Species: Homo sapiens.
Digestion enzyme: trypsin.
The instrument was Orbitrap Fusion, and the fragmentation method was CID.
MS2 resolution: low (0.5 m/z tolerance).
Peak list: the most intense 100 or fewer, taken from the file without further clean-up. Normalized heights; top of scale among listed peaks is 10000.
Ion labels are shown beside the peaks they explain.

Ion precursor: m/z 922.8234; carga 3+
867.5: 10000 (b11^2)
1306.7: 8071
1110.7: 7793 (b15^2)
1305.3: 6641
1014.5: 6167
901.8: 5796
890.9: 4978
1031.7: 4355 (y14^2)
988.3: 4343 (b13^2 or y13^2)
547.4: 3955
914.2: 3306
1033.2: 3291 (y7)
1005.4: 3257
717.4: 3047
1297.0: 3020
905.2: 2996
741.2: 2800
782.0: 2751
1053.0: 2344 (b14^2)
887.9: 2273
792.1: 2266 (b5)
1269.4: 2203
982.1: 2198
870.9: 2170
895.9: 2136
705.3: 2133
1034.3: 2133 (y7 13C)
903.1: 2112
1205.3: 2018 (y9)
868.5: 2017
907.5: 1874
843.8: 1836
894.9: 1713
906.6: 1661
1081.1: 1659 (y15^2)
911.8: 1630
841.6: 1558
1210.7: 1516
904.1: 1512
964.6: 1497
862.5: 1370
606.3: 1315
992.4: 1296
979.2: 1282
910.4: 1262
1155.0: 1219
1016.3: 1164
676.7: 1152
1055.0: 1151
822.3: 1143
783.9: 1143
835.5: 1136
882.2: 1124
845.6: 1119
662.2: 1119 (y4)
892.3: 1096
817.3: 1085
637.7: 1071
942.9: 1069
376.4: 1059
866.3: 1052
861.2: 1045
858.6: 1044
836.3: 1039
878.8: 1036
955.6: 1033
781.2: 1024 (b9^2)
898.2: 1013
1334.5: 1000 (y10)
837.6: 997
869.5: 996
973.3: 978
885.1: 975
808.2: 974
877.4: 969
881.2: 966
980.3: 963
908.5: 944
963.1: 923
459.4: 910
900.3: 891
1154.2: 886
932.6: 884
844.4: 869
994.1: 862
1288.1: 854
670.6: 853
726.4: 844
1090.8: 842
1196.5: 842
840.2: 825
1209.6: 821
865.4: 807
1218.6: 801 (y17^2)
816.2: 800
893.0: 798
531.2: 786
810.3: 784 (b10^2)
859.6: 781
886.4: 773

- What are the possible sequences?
  [TMT6plex]-TQFVSPWK[TMT6plex]EGDELEDNGK[TMT6plex]
Match confidence: very high

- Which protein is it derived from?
  AP-3 complex subunit beta-1 (AP3B1, O00203), residues 254 to 271.

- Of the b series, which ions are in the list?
  b5, b9, b10, b11, b14 and b15.